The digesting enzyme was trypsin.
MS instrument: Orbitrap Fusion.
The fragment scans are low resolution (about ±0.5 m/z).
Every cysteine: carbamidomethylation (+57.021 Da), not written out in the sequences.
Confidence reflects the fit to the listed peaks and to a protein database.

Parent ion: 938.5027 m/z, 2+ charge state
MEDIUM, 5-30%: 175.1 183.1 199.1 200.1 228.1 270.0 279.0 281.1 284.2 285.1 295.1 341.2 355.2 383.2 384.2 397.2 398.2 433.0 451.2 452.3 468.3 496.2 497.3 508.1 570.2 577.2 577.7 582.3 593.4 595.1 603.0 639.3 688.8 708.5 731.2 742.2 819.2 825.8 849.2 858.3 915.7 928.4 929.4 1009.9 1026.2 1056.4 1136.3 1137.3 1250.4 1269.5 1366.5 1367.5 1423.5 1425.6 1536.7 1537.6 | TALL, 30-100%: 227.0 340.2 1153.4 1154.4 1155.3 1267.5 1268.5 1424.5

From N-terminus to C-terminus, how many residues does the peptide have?
Number of residues: 17.

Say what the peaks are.
y(10) 1153.4; y(10) iso1 1154.4; b(2) 227.0; y(11) 1267.5; y(11) iso1 1268.5; b(3) 340.2; a(2) 199.1; y(6) 742.2; y(1) 175.1; y(4) 508.1; y(13) 1423.5; y(3) 451.2; y(12) 1366.5; y(8) 928.4; y(14) 1536.7; y(5)-18 or y(10)^2 577.2; y(11)-17 1250.4; y(12) iso1 1367.5; y(9) 1056.4; y(5) 595.1

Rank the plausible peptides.
LLLLGVNPQGEFSGFER
Match confidence: 0.99